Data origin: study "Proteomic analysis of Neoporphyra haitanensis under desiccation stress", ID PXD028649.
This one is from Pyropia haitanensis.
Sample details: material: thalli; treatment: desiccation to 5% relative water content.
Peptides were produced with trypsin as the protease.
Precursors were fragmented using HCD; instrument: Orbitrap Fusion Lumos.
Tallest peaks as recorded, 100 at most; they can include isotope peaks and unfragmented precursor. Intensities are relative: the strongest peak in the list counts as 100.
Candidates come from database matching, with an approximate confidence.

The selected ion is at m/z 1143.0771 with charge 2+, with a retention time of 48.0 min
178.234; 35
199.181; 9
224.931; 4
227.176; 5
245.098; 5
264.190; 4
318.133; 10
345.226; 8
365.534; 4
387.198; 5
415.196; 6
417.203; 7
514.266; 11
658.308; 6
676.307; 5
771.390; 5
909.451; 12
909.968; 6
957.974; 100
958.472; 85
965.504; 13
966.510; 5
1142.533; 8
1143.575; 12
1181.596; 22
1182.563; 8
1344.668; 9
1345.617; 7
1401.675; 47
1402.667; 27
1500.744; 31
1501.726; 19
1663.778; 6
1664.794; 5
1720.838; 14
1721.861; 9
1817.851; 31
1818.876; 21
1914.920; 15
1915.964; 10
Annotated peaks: 199.18 a2 | 227.18 b2 | 345.23 y3 | 514.27 int(PPGYV) | 909.45 y17^2 | 957.97 y18^2 | 958.47 y18^2 13C | 965.50 y9 | 966.51 y9 13C | 1181.60 y11 | 1344.67 y12 | 1401.68 y13 | 1402.67 y13 13C | 1500.74 y14 | 1663.78 y15 | 1664.79 y15 13C | 1720.84 y16 | 1817.85 y17 | 1914.92 y18
Sequences that fit:
1. LIGSPPGYVGYSEGGYLTEAVR: 99%
Modifications: none; Calculated monoisotopic mass: 2284.1376 Da; Share of listed intensity explained: 70%; Measured neutral mass: 2284.140 Da; Order not fixed by the main ion series: G3-S4, S12-E13, G14-E19, A20-R22